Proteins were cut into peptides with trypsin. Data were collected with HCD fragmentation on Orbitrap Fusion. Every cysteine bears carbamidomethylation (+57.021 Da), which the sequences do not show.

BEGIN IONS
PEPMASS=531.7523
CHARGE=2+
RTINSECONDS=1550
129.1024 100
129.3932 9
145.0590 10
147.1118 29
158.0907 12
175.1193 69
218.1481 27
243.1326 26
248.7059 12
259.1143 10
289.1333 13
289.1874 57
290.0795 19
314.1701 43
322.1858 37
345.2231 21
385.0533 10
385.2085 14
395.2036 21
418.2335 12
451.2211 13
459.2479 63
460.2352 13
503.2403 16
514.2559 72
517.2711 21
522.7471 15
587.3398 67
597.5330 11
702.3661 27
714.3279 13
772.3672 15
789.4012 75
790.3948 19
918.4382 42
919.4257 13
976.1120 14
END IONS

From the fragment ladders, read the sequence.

Precursor m/z 531.7523, charge 2+, neutral mass 1061.490 Da.

y series, reading in from the C-terminus, initial value water plus a proton (19.018):
y1 175.1193: +156.1015 = R
y2 322.1858: +147.0665 = F
y3 459.2479: +137.0621 = H
y4 587.3398: +128.0919 = K
y5 702.3661: +115.0263 = D
y6 789.4012: +87.0351 = S
y7 918.4382: +129.0370 = E
End of the y ladder to MH+: 144.06 = possibly G + S (order not shown)

Result: [gap 144.06]ESDKHFR, incomplete where a mass is shown.

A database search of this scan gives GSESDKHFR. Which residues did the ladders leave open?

GS weighs 144.053, for the gap of 144.06.
The whole peptide comes to 1061.489 Da, against 1061.490 measured.

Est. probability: 99%
What each peak is: 145.0590 (b2+); 158.0907 (y1-NH3+); 175.1193 (y1+); 322.1858 (y2+); 395.2036 (y6++); 459.2479 (y3+); 503.2403 (y8++); 522.7471 (precursor-H2O++); 587.3398 (y4+); 702.3661 (y5+); 772.3672 (y6-NH3+); 789.4012 (y6+); 918.4382 (y7+)